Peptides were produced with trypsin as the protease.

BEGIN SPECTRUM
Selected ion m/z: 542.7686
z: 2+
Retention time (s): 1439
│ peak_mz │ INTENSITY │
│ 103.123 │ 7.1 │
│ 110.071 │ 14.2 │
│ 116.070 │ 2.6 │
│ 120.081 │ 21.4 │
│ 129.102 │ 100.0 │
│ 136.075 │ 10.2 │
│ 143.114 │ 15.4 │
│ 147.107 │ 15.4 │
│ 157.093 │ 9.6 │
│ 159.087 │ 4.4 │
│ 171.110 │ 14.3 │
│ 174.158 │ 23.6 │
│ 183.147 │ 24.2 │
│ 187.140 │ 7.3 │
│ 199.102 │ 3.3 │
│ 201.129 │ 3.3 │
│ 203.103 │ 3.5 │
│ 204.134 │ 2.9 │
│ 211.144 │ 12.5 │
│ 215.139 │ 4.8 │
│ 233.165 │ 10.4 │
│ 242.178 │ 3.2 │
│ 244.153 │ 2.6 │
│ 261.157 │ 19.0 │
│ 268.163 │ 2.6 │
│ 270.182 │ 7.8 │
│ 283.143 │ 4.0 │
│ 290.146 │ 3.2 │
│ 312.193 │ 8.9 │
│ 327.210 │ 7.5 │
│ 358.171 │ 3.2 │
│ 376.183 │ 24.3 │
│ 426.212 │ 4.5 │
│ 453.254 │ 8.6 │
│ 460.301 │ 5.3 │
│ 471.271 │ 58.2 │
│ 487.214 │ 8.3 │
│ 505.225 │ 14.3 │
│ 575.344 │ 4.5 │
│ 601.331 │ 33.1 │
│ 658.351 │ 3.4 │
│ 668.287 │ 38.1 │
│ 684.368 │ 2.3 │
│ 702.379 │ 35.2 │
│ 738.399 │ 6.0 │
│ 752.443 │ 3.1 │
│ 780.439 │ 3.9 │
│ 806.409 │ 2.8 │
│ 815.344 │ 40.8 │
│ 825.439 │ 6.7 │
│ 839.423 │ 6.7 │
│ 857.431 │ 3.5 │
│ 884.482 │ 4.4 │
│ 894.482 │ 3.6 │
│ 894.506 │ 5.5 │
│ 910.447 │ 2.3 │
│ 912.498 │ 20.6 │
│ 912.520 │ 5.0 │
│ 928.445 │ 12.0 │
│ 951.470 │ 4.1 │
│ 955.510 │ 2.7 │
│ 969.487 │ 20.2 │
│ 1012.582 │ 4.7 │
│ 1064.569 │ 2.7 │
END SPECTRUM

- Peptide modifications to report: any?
  Yes, modified as follows: deamidation on N7.

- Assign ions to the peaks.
  120.08 [F immonium], 129.10 [a(2)], 136.08 [Y immonium], 204.13 [y(2)], 261.16 [y(3)], 270.18 [b(3)], 358.17 [y(4)-H2O], 376.18 [y(4)], 487.21 [y(5)-H2O], 505.23 [y(5)], 668.29 [y(6)], 928.45 [y(8)]

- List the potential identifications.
  GVIFYEN(+0.98)GGK
Chance of being right: 99%
Competing matches: none close

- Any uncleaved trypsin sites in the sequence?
  Zero missed sites.

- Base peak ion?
  The peak at m/z 129.102 is assigned to a(2), which represents the first 2 residues (GV), charge 1+, minus CO.

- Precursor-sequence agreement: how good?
  The computed m/z is 542.7691; the error is therefore -0.9 ppm.

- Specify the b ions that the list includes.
  b3.